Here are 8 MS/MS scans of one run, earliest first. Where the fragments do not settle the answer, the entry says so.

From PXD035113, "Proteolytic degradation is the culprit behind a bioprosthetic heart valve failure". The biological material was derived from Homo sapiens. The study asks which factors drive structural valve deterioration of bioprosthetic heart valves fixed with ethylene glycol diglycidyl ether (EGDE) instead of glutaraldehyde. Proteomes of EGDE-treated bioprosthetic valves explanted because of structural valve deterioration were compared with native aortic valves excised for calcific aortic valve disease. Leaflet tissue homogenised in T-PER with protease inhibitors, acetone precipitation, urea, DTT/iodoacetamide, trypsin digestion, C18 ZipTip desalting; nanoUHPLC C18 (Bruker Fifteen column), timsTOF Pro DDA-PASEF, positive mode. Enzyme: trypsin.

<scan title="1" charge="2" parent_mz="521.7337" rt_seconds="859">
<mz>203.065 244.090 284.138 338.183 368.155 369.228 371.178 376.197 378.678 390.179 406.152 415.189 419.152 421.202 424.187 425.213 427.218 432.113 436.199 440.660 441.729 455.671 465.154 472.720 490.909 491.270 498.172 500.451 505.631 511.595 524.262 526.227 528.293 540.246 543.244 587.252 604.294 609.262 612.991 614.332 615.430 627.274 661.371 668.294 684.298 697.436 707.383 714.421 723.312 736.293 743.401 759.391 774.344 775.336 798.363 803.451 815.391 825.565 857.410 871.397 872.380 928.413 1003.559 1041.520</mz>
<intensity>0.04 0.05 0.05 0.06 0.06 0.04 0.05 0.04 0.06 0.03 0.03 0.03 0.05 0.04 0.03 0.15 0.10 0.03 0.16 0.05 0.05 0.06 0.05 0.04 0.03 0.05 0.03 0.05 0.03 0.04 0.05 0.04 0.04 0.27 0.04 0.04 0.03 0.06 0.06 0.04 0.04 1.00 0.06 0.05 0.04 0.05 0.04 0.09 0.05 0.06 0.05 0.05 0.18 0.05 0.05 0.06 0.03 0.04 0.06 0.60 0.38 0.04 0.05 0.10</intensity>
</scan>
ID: unassigned

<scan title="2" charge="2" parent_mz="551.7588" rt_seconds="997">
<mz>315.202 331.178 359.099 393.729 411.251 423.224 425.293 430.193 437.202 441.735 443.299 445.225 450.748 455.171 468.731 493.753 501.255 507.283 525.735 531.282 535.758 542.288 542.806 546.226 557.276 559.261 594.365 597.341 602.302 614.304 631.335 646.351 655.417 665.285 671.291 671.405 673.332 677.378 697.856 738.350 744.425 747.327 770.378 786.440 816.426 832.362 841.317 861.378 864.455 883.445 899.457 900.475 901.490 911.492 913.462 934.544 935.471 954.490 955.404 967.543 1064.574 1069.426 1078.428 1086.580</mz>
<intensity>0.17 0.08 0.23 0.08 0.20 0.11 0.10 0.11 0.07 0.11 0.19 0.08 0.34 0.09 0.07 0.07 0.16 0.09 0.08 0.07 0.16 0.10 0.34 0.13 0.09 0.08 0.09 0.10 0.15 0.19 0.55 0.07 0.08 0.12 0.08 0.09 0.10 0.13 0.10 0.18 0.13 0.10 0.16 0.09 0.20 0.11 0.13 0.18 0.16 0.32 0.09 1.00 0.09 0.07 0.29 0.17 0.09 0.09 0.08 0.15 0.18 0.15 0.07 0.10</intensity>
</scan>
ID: C(+57.02)N(-17.03)TLGYHVR 30%; alternatively other 70%
Fragment ions: y3 (411.251), y5 (631.335), y6 (744.425), b3 (359.099), y4-NH3 (557.276), y5-NH3 (614.304)

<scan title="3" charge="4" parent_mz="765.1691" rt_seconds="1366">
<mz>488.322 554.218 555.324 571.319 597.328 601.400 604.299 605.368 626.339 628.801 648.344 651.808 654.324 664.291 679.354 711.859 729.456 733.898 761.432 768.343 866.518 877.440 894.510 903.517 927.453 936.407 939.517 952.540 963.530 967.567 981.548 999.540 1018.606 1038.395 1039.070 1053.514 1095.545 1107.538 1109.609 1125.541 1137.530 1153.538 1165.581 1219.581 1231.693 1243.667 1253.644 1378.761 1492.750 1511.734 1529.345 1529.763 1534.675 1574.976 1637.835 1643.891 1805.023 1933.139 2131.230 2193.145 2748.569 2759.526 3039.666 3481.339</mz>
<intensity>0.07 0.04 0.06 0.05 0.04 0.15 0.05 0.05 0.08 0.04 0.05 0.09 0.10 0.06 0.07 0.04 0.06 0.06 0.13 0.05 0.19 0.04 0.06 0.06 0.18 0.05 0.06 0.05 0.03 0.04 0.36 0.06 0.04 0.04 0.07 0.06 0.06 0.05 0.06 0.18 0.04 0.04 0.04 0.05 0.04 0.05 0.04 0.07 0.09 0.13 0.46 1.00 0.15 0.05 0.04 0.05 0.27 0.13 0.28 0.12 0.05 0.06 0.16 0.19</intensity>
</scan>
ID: VSDIRPGSDPTKPDATLVVKN(+0.98)HQLIVTR 90%
Elemental formula: C133H225N39O43 | Theoretical neutral mass: 3056.6618 Da
Fragment ions: y4 (488.322), y5 (601.400), y6 (729.456), y7 (866.518), y8 (981.548), y9++ (555.324), y16 (1805.023), y17 (1933.139), y19 (2131.230), y25++ (1378.761), b5 (571.319), b9 (927.453), b11 (1125.541), b12 (1253.644), b16 (1637.835), b20++ (1039.070), y8-H2O (963.530), y16-NH3++ (894.510), b11-H2O (1107.538), precursor++ (1529.345)

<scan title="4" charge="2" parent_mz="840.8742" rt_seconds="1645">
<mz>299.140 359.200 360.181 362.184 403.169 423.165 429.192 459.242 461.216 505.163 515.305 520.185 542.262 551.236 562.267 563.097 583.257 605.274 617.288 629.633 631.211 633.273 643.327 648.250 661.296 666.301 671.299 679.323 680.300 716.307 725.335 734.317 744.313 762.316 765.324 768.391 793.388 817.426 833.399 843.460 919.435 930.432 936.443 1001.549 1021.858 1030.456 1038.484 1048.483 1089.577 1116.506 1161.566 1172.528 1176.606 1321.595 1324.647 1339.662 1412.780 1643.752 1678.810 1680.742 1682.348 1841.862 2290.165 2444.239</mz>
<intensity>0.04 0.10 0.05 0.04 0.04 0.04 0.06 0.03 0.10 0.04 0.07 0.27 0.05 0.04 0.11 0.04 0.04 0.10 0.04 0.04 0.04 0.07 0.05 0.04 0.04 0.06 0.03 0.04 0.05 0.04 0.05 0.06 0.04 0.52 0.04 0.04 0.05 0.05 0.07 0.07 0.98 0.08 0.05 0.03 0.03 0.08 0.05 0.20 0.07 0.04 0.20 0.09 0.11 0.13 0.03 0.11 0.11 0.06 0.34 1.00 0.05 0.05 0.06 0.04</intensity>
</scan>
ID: unassigned

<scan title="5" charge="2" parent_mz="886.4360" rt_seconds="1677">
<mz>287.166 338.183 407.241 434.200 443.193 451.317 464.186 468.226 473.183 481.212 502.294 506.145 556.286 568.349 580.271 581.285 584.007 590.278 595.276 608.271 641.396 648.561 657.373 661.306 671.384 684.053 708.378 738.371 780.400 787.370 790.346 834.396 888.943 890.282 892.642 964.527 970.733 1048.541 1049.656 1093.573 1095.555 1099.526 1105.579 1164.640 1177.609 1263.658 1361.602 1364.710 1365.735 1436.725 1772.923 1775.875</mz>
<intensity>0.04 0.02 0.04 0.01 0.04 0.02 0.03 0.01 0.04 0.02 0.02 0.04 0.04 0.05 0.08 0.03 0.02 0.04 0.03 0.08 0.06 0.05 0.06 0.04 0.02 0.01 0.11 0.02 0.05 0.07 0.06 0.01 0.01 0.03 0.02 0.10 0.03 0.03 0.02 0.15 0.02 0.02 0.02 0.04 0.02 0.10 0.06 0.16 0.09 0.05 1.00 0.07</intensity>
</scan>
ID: FMETVAEK(+57.02)ALQEYR 75%; alternatively other 25%
Fragment ions: y2 (338.183), y4 (595.276), y5 (708.378), y7 (964.527), y8 (1093.573), y10 (1263.658), y11 (1364.710), b5 (608.271), b10 (1177.609), y12-H2O++ (738.371), b6-H2O (661.306), b7-H2O (790.346)

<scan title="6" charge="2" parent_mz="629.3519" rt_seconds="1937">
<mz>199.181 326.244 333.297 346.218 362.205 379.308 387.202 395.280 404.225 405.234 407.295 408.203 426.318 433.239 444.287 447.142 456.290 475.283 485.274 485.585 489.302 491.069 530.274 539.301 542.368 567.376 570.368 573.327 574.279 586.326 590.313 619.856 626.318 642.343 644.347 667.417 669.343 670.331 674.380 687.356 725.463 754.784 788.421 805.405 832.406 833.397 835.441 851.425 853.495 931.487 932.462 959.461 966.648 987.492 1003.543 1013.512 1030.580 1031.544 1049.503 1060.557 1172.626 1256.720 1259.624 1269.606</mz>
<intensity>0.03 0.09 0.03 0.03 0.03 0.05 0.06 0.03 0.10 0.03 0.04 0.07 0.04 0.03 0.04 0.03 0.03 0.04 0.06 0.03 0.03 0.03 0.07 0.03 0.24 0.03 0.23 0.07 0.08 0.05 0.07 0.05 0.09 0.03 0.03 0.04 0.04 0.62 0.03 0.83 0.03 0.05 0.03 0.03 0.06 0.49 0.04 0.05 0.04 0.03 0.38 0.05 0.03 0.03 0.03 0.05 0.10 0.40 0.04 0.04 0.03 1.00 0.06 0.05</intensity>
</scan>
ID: not identified

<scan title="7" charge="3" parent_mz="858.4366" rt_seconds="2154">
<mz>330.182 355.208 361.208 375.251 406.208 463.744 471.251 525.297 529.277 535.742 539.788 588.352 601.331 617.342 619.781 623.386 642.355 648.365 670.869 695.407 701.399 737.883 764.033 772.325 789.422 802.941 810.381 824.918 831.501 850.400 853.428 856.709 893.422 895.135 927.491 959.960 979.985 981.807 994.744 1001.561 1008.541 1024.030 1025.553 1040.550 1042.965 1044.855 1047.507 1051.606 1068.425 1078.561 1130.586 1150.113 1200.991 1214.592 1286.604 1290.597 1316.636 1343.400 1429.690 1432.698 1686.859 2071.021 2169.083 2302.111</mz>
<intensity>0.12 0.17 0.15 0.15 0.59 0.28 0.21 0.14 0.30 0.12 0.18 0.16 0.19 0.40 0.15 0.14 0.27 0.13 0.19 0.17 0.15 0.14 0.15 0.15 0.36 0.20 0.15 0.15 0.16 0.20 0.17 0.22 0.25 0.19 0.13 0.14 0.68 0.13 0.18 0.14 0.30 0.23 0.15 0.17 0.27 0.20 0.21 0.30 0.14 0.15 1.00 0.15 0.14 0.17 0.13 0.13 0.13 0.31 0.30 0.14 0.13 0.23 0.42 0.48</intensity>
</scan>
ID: KYNPIPSVQLMGN(+0.98)GFHFLAGEPR 70%; alternatively KYNPIPSVQ(+0.98)LMGNGFHFLAGEPR 5%; alternatively other 25%
Fragment ions under the best match: y5 (529.277), y6 (642.355), y7 (789.422), y8++ (463.744), y10 (1130.586), y19 (2071.021), b3 (406.208), b21 (2302.111), y22-NH3++ (1214.592)

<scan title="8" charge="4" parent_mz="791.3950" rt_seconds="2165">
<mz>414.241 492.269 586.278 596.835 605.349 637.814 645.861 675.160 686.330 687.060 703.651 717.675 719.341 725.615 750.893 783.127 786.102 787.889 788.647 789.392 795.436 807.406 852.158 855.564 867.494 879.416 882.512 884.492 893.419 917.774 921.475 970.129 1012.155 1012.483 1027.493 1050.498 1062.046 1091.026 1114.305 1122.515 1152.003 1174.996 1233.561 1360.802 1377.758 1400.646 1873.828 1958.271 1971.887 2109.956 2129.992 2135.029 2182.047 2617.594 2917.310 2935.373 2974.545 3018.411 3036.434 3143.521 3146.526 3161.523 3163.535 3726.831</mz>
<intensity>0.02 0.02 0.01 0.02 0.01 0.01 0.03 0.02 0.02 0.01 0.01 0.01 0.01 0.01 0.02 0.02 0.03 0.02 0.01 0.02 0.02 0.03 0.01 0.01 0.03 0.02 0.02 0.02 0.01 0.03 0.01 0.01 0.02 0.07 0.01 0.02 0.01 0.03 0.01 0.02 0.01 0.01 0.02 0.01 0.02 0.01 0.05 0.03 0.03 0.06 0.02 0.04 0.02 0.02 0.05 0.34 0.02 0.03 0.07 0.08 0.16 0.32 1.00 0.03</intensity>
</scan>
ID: KVADALTNAVAHVDDM(+15.99)PNALSALSDLHAHK with a sodium ion in place of a proton (+21.982 Da); the site is not settled 35%; alternatively other 65%
Fragment ions: y4 (492.269), y5 (605.349), y7 (807.406), y16++ (879.416), y19+++ (703.651), y28 (2935.373), y29+++ (1012.155), b4 (414.241), b9 (884.492), b13++ (645.861), b19 (1971.887), y7-H2O (789.392), b8-H2O (795.436)